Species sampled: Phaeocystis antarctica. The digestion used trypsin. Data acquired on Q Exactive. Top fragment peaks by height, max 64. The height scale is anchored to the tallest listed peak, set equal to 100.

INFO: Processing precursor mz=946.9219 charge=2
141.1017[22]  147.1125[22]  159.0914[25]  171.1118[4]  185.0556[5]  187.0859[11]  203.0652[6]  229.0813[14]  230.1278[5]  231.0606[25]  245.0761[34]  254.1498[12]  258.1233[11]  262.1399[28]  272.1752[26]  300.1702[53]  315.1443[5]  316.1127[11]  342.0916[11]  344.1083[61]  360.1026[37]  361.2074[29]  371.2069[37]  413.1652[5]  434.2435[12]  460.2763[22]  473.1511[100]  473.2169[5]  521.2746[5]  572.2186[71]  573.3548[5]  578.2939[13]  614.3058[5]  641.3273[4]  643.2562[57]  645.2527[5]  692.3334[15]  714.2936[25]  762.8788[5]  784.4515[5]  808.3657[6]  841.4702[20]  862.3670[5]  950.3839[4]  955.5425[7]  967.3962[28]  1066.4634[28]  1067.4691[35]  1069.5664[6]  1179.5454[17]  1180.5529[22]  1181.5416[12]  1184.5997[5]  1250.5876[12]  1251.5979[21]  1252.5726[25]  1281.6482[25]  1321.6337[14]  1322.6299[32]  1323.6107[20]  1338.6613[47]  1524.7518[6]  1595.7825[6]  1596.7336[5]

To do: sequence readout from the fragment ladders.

The uncharged mass of the precursor at m/z 946.9219 (2+) is 1891.829 Da.

y ladder (C-terminus first), start = water + proton (19.018):
y1 147.1125: +128.0947 = K
y(n) 434.2435: +287.1310 = a gap, perhaps M + R, or T + W
y(n) 521.2746: +87.0311 = S
y(n) 578.2939: +57.0193 = G
y(n) 692.3334: +114.0395 = N
y(n) 967.3962: +275.0628 = a gap, perhaps C(+57.02) + D
y(n) 1066.4634: +99.0672 = V
y(n) 1179.5454: +113.0820 = L/I
y(n) 1250.5876: +71.0422 = A
y(n) 1321.6337: +71.0461 = A
Spacing between the final y ion and MH+: 571.20 = a gap (residues unknown)

Take a proton (1.007) as the start and read the b series from the N-terminus:
b2 229.0813: +228.0740 = a gap, perhaps M + P, or N + N
b3 344.1083: +115.0270 = D
b4 473.1511: +129.0428 = E
b5 572.2186: +99.0675 = V
b6 643.2562: +71.0376 = A
b7 714.2936: +71.0374 = A

Partial sequence: {228.0740}DEVAALV{275.0628}NGS{287.1310}K. L stands for leucine or isoleucine, which have the same mass.

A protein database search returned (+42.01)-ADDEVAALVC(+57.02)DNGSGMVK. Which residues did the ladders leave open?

228.0740 Da is (+42.01)-AD, whose residues add up to 228.075.
275.0628 Da is C(+57.02)D, whose residues add up to 275.058.
287.1310 Da is GMV, whose residues add up to 287.130.
Its calculated mass is 1891.829 Da, and the precursor gives 1891.829.

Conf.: very strong
Annotation:
147.11: y(1)
171.11: int(VA)
203.07: int(DD-CO)
229.08: b(2)
231.06: int(DD)
245.08: int(DE)
316.11: a(3)
342.09: int(DDE-H2O)
344.11: b(3)
360.10: int(DDE)
434.24: y(4)
473.15: b(4)
521.27: y(5)
572.22: b(5)
578.29: y(6)
643.26: b(6)
692.33: y(7)
714.29: b(7)
967.40: y(9)
1066.46: y(10)
1067.47: y(10) isotope
1179.55: y(11)
1180.55: y(11) isotope
1250.59: y(12)
1321.63: y(13)